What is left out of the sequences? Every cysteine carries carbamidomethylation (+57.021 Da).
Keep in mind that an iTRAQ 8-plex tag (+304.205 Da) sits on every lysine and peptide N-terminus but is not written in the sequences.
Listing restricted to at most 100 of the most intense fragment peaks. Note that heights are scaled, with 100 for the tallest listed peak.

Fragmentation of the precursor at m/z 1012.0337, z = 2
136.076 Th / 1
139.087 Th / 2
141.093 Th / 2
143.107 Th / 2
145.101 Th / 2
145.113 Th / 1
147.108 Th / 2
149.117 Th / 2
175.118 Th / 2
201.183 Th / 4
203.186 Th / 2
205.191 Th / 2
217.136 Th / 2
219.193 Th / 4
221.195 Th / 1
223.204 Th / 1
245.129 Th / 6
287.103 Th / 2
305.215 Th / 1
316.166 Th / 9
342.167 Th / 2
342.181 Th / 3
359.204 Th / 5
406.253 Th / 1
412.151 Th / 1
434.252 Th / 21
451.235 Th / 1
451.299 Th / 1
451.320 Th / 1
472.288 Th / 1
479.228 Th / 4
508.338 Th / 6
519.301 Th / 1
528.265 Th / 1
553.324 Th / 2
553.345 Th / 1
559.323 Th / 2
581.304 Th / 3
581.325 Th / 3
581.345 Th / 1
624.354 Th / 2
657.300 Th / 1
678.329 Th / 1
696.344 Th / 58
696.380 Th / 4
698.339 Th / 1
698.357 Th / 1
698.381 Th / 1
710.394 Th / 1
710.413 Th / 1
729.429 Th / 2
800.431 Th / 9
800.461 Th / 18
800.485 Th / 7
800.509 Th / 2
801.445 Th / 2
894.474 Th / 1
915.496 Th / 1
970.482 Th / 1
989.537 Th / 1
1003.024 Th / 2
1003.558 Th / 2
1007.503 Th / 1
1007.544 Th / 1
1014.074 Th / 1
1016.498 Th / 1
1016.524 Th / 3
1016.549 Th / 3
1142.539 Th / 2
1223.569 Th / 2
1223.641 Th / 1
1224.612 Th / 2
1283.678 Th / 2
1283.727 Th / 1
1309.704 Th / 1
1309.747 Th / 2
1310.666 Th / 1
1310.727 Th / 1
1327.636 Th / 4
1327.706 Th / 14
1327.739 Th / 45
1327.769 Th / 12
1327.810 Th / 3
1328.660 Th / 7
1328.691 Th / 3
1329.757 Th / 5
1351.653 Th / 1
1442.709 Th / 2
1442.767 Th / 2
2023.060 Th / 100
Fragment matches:
y1+: 175.12
y3+: 359.20
y4+: 472.29
y5+: 559.32
y7+: 729.43
y8+: 800.46
y9+: 915.50
y10+: 1016.55
y13+: 1327.71
y14+: 1442.77
b1+: 434.25
b2+: 581.33
b3+: 696.34
b6+: 1007.54
b10+: 1351.65
y2-NH3+: 245.13
y3-NH3+: 342.18
y13-H2O+: 1309.70
b3-H2O+: 678.33
b6-H2O+: 989.54
a1+: 406.25
a2+: 553.32
p-H2O++: 1003.02
p+: 2023.06
int PTITD: 528.27
cleaved tag: 305.22
Top candidate: EFDPTITDAGLSLPSR, 99%
Mods: only the fixed ones
Calculated mass: 2022.0576 Da
Share of listed intensity explained: 56%
Backbone bonds with an ion: 12 of 15
Taxon: Felis catus
Measured neutral mass: 2022.053 Da

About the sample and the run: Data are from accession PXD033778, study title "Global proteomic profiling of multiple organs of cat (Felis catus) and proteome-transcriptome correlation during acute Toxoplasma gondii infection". The sample analysed here came from Felis catus. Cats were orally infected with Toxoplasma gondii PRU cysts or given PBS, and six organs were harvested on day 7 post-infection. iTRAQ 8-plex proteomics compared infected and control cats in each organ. The sample: time: 7 days post-infection. Digestion of the proteins employed trypsin. Source instrument: TripleTOF 5600.